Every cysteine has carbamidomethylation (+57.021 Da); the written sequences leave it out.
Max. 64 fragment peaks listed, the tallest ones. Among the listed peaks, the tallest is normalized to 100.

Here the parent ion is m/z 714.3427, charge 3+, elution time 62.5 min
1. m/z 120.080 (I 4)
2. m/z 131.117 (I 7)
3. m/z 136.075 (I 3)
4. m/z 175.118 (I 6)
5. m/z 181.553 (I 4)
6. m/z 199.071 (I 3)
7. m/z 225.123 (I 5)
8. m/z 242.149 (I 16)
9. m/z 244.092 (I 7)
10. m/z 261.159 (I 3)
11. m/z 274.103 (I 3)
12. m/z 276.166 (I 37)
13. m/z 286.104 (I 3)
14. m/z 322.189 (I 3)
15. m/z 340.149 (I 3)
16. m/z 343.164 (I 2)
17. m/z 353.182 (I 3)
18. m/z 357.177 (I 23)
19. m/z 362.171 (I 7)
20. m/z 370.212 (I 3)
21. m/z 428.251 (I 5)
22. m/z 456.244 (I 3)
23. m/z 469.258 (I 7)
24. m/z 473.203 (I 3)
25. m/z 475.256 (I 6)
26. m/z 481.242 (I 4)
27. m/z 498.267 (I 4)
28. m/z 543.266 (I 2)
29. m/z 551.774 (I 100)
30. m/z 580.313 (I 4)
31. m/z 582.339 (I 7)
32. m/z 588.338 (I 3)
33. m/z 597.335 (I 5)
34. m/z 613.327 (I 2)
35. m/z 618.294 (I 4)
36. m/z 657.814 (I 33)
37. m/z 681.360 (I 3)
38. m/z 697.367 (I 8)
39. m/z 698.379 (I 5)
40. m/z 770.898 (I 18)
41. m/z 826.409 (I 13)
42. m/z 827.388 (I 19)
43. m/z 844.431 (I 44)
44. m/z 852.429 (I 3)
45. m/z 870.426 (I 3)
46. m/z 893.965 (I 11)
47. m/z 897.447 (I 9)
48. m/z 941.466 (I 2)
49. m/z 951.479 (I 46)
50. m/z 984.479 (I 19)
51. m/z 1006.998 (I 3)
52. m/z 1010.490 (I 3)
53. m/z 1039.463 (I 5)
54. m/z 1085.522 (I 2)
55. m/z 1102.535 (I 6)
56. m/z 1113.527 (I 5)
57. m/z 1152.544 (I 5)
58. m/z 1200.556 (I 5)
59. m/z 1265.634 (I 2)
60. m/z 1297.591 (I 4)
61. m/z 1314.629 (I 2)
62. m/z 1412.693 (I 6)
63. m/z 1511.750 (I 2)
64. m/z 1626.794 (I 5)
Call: QQLQVTGDASESAEDIFFR (prob. 90%); alternatively QLQQVTGDASESAEDIFFR (prob. 10%)
PTMs: none
Chemical formula: C92H141N25O34
Theoretical neutral mass: 2140.0073 Da
Explained intensity: 24%
Bond coverage: 16 of 18
From protein: Splicing factor Cactin (CACTIN, Q8WUQ7)
Location: 590-608
Taxon: Homo sapiens
Neutral mass: 2140.006 Da
Order taken from the database: Q2-L3, G7-D8
Peaks accounted for for the first candidate: immonium F (120.08), y(1) (175.12), internal-GDA (244.09), internal-TGD (274.10), y(2) (322.19), b(3)-NH3 (353.18), b(3) (370.21), y(3) (469.26), b(4)-NH3 (481.24), b(4) (498.27), b(5)-NH3 (580.31), y(4) (582.34), b(5) (597.34), b(6)-NH3 (681.36), y(5) (697.37), b(6) (698.38), y(6) (826.41), b(8)-H2O (852.43), b(8) (870.43), y(7) (897.45), b(9) (941.47), y(8) (984.48), y(18)++ (1007.00), b(10)-H2O (1010.49), y(9) (1113.53), y(10) (1200.56), b(13)-H2O (1297.59)

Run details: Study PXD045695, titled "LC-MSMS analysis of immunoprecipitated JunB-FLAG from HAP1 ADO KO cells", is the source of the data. Sampled organism(s): Homo sapiens. Sample details: strain: HAP1; material: cells; genotype: ADO knockout, transfected with JUNB-FLAG plasmid; health: chronic myelogenous leukemia derived cell line; treatment: non-targeting control siRNA; dose: 25 nM siRNA; medium: IMDM; extract: JUNB-FLAG immunoprecipitation (Flag-Trap), Arg-C digest. MS/MS on Orbitrap Eclipse, fragmentation by HCD.